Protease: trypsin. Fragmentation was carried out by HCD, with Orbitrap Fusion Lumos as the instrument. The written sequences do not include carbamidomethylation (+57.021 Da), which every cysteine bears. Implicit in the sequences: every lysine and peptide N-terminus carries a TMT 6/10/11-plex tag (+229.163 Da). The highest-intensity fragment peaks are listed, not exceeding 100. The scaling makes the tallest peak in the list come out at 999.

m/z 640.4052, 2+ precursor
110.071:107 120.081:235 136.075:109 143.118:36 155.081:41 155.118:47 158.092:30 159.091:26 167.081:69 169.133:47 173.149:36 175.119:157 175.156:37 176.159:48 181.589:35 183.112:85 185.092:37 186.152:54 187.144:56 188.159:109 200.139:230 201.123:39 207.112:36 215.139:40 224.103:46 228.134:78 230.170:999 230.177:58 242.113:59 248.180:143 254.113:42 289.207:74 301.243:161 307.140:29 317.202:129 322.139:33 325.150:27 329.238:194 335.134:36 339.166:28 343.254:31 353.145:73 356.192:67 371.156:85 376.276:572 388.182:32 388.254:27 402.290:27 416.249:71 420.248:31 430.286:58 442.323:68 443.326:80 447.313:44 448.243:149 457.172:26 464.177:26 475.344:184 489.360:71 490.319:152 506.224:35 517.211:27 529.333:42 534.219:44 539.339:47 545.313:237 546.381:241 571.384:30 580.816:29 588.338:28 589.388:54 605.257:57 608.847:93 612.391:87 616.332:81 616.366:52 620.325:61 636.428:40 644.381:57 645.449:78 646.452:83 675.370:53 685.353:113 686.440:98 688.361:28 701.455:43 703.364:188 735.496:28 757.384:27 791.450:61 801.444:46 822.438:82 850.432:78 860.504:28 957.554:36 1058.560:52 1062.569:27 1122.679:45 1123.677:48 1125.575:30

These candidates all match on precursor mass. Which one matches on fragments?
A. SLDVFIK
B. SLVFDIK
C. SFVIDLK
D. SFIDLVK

Pick A, SLDVFIK. For the b and y ions, the match counts are 9 for A, 5 for B, 4 for C and 3 for D.

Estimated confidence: firm
Peak assignments: 230.170 intact tag; 376.276 y1; 545.313 b3; 120.081 imm(F); 317.202 b1; 289.207 a1; 489.360 y2; 791.450 b5; 430.286 b2; 644.381 b4; 636.428 y3; 735.496 y4; 402.290 a2